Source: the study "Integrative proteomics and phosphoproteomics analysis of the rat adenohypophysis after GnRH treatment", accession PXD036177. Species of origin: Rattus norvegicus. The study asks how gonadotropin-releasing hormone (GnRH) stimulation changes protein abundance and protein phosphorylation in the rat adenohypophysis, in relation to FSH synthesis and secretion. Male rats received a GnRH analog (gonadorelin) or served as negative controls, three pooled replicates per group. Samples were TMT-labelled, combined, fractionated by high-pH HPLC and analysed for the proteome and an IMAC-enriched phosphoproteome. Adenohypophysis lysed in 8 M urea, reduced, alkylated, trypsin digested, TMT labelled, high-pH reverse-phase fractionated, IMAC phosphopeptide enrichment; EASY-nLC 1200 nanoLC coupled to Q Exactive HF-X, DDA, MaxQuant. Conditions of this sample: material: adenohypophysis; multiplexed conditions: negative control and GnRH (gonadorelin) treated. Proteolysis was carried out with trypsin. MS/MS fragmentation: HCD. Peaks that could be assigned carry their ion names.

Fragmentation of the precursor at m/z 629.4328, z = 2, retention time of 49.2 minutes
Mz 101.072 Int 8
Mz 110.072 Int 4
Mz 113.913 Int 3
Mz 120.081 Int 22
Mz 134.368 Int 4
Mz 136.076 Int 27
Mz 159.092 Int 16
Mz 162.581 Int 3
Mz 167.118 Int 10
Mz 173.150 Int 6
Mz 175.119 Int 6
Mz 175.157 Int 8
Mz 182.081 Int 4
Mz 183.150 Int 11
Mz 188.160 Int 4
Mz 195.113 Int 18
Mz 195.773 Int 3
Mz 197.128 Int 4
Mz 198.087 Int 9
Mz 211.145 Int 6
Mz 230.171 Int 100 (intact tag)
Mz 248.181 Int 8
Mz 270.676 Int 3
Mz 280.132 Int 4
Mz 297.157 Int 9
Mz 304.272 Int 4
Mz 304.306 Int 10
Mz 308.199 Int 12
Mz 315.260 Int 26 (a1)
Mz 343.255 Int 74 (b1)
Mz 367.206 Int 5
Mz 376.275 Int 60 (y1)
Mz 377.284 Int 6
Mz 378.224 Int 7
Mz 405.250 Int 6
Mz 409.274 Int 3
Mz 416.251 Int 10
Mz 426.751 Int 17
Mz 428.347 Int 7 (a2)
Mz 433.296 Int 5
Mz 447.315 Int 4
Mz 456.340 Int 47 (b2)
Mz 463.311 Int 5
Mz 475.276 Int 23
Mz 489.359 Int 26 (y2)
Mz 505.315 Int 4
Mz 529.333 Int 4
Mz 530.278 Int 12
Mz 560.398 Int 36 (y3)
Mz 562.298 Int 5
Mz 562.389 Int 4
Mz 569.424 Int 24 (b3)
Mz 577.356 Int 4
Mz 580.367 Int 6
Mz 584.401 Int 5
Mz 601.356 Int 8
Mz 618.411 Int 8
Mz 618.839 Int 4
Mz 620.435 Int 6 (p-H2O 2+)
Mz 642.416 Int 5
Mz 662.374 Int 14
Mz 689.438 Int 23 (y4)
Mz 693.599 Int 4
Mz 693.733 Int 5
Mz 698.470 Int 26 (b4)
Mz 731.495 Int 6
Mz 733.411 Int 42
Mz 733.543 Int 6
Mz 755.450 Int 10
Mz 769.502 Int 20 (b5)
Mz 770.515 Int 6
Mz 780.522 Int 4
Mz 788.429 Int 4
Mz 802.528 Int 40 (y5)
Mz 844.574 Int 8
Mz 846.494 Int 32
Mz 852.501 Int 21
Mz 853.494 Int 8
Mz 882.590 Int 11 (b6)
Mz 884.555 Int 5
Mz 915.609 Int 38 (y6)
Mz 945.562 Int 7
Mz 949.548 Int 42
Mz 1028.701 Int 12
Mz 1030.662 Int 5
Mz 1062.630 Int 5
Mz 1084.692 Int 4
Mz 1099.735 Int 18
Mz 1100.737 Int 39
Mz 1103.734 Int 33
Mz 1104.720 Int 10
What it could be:
- [TMT6plex]-LILEALK[TMT6plex] | 55%
- [TMT6plex]-LLIEALK[TMT6plex] | 15%
- [TMT6plex]-LLIEAIK[TMT6plex] | 15%
- [TMT6plex]-LLLEALK[TMT6plex] | 15%
Leucine and isoleucine cannot be told apart here.
Observed mass: 1256.851 Da